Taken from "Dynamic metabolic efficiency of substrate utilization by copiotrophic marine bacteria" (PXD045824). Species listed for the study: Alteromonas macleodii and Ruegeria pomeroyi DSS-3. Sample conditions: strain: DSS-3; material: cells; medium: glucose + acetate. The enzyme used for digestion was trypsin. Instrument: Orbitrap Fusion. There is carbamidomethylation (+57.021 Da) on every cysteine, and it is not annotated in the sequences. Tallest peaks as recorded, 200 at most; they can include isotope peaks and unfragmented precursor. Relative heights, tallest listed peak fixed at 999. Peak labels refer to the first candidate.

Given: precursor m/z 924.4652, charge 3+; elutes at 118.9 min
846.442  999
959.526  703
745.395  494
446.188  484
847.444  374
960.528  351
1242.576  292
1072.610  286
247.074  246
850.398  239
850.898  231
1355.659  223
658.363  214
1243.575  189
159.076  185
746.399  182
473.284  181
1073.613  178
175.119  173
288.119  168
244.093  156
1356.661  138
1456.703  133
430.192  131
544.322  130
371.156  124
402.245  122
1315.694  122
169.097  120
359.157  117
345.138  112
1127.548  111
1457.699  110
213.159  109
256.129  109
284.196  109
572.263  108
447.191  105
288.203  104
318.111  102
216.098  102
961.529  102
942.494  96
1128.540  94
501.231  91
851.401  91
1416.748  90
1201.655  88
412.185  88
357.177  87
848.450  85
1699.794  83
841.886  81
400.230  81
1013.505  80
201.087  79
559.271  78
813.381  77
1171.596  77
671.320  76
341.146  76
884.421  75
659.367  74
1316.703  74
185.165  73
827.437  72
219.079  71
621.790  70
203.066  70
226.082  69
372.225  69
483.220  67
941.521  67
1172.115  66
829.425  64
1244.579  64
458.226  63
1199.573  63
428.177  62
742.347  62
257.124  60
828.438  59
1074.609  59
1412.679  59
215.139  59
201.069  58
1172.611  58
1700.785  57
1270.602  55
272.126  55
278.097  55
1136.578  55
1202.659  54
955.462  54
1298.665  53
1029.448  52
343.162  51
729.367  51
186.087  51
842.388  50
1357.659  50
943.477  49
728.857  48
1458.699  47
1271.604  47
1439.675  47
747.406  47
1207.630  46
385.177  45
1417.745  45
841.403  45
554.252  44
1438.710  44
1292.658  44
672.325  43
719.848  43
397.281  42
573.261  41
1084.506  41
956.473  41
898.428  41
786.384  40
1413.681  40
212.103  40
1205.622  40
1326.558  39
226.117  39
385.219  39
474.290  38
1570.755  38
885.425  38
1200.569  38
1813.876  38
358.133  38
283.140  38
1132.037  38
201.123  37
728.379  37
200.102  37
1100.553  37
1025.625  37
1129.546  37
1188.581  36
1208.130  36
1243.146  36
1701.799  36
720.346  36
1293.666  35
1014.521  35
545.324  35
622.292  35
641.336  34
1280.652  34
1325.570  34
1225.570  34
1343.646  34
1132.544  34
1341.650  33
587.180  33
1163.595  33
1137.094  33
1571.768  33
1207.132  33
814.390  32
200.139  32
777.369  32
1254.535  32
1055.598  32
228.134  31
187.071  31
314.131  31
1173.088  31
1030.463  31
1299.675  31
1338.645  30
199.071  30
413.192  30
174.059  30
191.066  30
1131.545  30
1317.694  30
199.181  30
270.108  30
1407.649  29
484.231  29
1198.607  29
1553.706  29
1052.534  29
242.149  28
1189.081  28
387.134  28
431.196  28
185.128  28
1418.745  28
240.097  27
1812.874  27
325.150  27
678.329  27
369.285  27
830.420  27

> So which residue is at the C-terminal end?
Arginine, i.e. R.

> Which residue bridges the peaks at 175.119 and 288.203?
Gap of 113.084 observed, consistent with residue mass 113.084 for leucine or isoleucine (L/I).

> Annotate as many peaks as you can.
| m/z | ion |
|---|---|
| 175.119 | y1 |
| 288.203 | y2 |
| 402.245 | y3 |
| 473.284 | y4 |
| 544.322 | y5 |
| 658.363 | y6 |
| 745.395 | y7 |
| 846.442 | y8 |
| 959.526 | y9 |
| 1072.610 | y10 |
| 1201.655 | y11 |
| 1315.694 | y12 |
| 1416.748 | y13 |
| 1171.596 | y22(2+) |
| 1207.132 | y23(2+) |
| 159.076 | b2 |
| 288.119 | b3 |
| 359.157 | b4 |
| 430.192 | b5 |
| 501.231 | b6 |
| 572.263 | b7 |
| 827.437 | b9 |
| 1013.505 | b11 |
| 1127.548 | b12 |
| 1242.576 | b13 |
| 621.790 | b13(2+) |
| 1355.659 | b14 |
| 678.329 | b14(2+) |
| 1456.703 | b15 |
| 728.857 | b15(2+) |
| 1570.755 | b16 |
| 1699.794 | b17 |
| 850.398 | b17(2+) |
| 1812.874 | b18 |
| 385.219 | y3-NH3 |
| 641.336 | y6-NH3 |
| 829.425 | y8-NH3 |
| 941.521 | y9-H2O |
| 942.494 | y9-NH3 |
| 1298.665 | y12-NH3 |
| 1198.607 | y23-NH3(2+) |
| 270.108 | b3-H2O |
| 341.146 | b4-H2O |
| 412.185 | b5-H2O |
| 483.220 | b6-H2O |
| 554.252 | b7-H2O |
| 1439.675 | b15-NH3 |
| 719.848 | b15-H2O(2+) |
| 1553.706 | b16-NH3 |
| 777.369 | b16-NH3(2+) |
| 841.403 | b17-H2O(2+) |
| 841.886 | b17-NH3(2+) |
| 898.428 | b18-NH3(2+) |
| 186.087 | int(AN) |
| 187.071 | int(DA) |
| 200.139 | int(NL-CO) |
| 201.087 | int(AE) |
| 215.139 | int(LT) |
| 216.098 | int(TN) |
| 226.082 | int(NE-H2O) |
| 228.134 | int(NL) |
| 242.149 | int(AAV) |
| 244.093 | int(NE) |
| 257.124 | int(NAA) |
| 272.126 | int(AEA) |
| 343.162 | int(NDL) |
| 345.138 | int(TNE) |
| 357.177 | int(NEL) |
| 458.226 | int(LTNE) |
| 413.192 | b5-H2O+i |
| 431.196 | b5+i |
| 474.290 | y4+i |
| 545.324 | y5+i |
| 622.292 | b13(2+)+i |
| 659.367 | y6+i |
| 720.346 | b15-H2O(2+)+i |
| 746.399 | y7+i |
| 747.406 | y7+2i |
| 828.438 | b9+i |
| 842.388 | b17-NH3(2+)+i |
| 847.444 | y8+i |
| 848.450 | y8+2i |
| 850.898 | b17(2+)+i |
| 851.401 | b17(2+)+2i |
| 960.528 | y9+i |
| 961.529 | y9+2i |
| 1073.613 | y10+i |
| 1074.609 | y10+2i |
| 1202.659 | y11+i |
| 1207.630 | y23(2+)+i |
| 1208.130 | y23(2+)+2i |
| 1243.575 | b13+i |
| 1244.579 | b13+2i |
| 1299.675 | y12-NH3+i |
| 1316.703 | y12+i |
| 1356.661 | b14+i |
| 1357.659 | b14+2i |
| 1417.745 | y13+i |
| 1418.745 | y13+2i |
| 1457.699 | b15+i |
| 1458.699 | b15+2i |
| 1571.768 | b16+i |
| 1700.785 | b17+i |
| 1701.799 | b17+2i |
| 1813.876 | b18+i |

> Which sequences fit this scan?
SAEAAAAVRDANDLTNELLTSNAANLR 99%

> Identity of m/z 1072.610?
The ion y10 accounts for m/z 1072.610: the last 10 residues (LLTSNAANLR), charge 1+.

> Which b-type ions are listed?
b2, b3, b4, b5, b6, b7, b9, b11, b12, b13, b14, b15, b16, b17 and b18.